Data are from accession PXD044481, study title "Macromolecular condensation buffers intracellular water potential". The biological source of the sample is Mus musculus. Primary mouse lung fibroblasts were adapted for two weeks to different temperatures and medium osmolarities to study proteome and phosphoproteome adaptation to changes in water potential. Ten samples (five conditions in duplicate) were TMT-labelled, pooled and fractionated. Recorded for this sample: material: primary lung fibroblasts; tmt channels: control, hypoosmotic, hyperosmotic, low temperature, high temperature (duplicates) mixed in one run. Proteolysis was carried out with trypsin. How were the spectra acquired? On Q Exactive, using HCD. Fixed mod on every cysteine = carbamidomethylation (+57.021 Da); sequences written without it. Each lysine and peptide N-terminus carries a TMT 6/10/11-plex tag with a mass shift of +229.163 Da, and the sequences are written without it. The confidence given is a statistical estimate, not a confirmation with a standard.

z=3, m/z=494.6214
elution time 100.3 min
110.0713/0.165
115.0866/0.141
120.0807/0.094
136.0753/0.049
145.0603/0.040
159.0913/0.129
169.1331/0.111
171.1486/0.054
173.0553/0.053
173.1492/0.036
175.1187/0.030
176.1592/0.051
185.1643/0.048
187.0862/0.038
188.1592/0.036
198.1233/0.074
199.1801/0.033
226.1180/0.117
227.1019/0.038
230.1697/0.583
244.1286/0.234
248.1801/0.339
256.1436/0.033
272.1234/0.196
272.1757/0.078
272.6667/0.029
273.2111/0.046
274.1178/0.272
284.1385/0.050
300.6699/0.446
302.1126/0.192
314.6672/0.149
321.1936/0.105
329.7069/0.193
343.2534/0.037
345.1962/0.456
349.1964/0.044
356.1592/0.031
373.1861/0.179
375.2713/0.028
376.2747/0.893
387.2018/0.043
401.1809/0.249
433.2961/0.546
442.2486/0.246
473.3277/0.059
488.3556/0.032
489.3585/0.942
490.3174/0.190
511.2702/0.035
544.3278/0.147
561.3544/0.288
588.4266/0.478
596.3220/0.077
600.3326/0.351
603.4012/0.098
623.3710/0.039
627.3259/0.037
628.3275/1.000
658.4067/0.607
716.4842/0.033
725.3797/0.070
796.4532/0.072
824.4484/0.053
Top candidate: DPWPVPQGK
Certainty: very high
Modified residues: only the fixed ones; Elemental formula: C64[13C]8H110N14[15N]2O17; Error: -1.4 ppm; Explained intensity: 52%; Bond coverage: 8 of 8; Observed mass: 1480.842 Da; Order not shown by the fragments: none
Annotation:
immonium W: 159.0913
int PQ-CO: 198.1233
int PQ: 226.1180
whole tag: 230.1697
int PW-CO: 256.1436
y(3)-NH3(2+): 272.6667
int PW: 284.1385
y(4)-NH3(2+): 321.1936
y(4)(2+): 329.7069
b(1): 345.1962
y(1): 376.2747
y(2): 433.2961
b(2): 442.2486
y(3)-NH3: 544.3278
y(3): 561.3544
a(3): 600.3326
b(3): 628.3275
y(4): 658.4067
b(4): 725.3797
a(5): 796.4532
b(5): 824.4484